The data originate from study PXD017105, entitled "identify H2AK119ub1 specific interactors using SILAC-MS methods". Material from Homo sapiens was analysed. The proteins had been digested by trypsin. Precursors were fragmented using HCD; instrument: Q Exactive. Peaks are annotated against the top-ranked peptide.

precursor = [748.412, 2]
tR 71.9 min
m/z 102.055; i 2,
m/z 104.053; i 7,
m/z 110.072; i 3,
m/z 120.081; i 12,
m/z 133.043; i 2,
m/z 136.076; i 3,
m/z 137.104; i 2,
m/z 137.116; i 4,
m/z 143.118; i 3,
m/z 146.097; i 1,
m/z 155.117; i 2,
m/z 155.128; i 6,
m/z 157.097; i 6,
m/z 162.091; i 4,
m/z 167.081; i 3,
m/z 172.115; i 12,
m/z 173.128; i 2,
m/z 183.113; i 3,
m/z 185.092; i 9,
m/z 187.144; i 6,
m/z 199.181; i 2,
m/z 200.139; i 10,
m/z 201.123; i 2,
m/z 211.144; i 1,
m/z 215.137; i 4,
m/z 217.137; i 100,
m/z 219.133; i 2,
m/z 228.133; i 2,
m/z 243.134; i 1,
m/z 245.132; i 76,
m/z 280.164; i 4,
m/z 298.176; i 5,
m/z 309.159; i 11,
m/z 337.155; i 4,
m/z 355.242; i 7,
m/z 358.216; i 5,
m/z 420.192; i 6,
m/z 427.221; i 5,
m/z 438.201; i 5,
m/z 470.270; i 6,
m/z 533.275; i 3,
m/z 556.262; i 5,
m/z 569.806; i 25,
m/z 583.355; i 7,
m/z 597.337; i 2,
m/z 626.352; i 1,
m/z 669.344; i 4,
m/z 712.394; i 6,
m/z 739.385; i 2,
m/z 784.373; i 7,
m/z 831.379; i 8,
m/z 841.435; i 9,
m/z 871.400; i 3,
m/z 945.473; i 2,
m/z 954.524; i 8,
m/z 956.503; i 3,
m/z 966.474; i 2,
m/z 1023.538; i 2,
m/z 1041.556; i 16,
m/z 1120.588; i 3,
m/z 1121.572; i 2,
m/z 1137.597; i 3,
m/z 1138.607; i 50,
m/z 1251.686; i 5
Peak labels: y1 +K[+8.0142] (155.13); y3 +SL (355.24); y4 +D (470.27); y5 +L (583.36); y6 +E (712.39); y7 +E (841.44); y8 +L (954.52); y9 +S (1041.56); y10 +P (1138.61); y10^2 (569.81); y11 +I (1251.69); y11^2 (626.35); b2 +MI (245.13); b3 +I (358.22); y1-H2O (137.12); y9-H2O (1023.54); y10-H2O (1120.59); y10-NH3 (1121.57); a2 (217.14); PS-CO internal (157.10); PS-H2O internal (167.08); SL-CO internal (173.13); SL-H2O internal (183.11); PS internal (185.09); SL internal (201.12); IP internal (211.14); LE-CO internal (215.14); LE internal (243.13); IPS-H2O internal (280.16); IPS internal (298.18); PSLE internal (427.22); PSLEE internal (556.26); PSLEEL internal (669.34); Imm-E (102.06); Imm-M (104.05)
Call: MIIPSLEELDSLK[+8.0142]
Match confidence: 0.99
Modified residues: a heavy SILAC label on K13
Share of listed intensity explained: 76%
Bonds covered: 10 of 12
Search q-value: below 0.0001
Species: Homo sapiens